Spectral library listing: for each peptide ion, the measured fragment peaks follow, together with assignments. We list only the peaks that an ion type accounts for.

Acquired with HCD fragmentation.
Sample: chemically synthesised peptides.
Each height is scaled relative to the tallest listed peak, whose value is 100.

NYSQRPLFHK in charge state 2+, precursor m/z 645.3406
```text
(110.0714,6) imm. H
(129.1021,6) y1-H2O
(130.0860,2) y1-NH3
(147.1128,8) y1
(250.1183,11) a2
(266.1605,5) y2-H2O
(278.1136,6) b2
(284.1715,15) y2
(285.1327,1) FH internal
(365.1442,1) b3
(431.2391,4) y3
(506.7914,5) y8++
(563.7752,2) b9-NH3++
(572.2879,32) b9++
(588.3198,4) y9++
(588.8201,5) y9++ 13C
(636.3361,90) parent-H2O++
(636.8339,100) parent-NH3++
(641.3775,7) y5
(649.3046,8) b5
(797.4774,2) y6
(831.4443,2) a7
(859.4398,6) b7
(925.5380,2) y7
(978.5205,2) a8
(995.5499,1) y8-NH3
(1006.5099,28) b8
(1012.5697,11) y8
(1143.5695,12) b9
```
Confidence: confident

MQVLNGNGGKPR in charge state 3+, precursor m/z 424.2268
```text
(101.0704,7) imm. Q
(104.0527,87) imm. M
(172.0712,13) NG internal
(175.1182,24) y1
(185.1643,46) VL-CO internal
(186.1227,6) GK internal
(200.1389,33) QV-CO internal
(213.1592,17) VL internal
(228.1341,20) QV internal
(243.0789,29) b2-NH3
(255.1439,22) y2-NH3
(257.6567,11) y5++
(260.1055,55) b2
(272.1711,100) y2
(285.1562,7) LNG internal
(286.1137,4) NGN internal
(314.6798,7) y6++
(334.6759,10) y7-NH3++
(343.1902,12) y7++
(359.1730,11) b3
(391.6982,16) y8-NH3++
(400.2119,12) y8++
(400.2662,8) y3
(457.2914,17) y4
(497.2807,6) y5-NH3
(514.3087,66) y5
(611.3201,12) y6-NH3
(628.3500,22) y6
(668.3472,24) y7-NH3
(685.3727,67) y7
(782.3896,43) y8-NH3
(799.4154,94) y8
(895.4727,12) y9-NH3
(912.4996,33) y9
```
Confidence: confident

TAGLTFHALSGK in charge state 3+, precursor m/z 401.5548
```text
(110.0711,16) imm. H
(120.0807,7) imm. F
(129.0658,2) AG internal
(129.1021,17) y1-H2O
(130.0860,10) y1-NH3
(143.1176,42) GL-CO internal
(145.0968,100) a2
(147.1125,11) y1
(171.1125,11) GL internal
(173.0917,23) b2
(186.1232,5) y2-H2O
(204.1338,15) y2
(209.1027,12) HA internal
(215.1387,3) LT internal
(230.1130,4) b3
(242.1476,3) AGL internal
(254.1490,8) GLT-H2O internal
(257.1394,2) FH-CO internal
(272.1600,10) GLT internal
(285.1336,9) FH internal
(291.1653,23) y3
(306.6758,22) y6++
(322.1869,5) HAL internal
(325.1855,3) b4-H2O
(356.1693,9) FHA internal
(368.1722,3) TFH-H2O internal
(380.2099,9) y7++
(386.1824,11) TFH internal
(391.2045,4) b8-H2O++
(404.2499,16) y4
(409.2187,3) HALS internal
(421.7279,4) y8-H2O++
(430.7337,14) y8++
(457.2174,11) TFHA internal
(469.2527,4) FHAL internal
(475.2863,31) y5
(487.2751,3) y9++
(506.7814,3) y10-H2O++
(515.7864,7) y10++
(594.3371,4) y6-H2O
(612.3447,34) y6
(741.4019,2) y7-H2O
(759.4124,15) y7
(860.4595,18) y8
```
Confidence: confident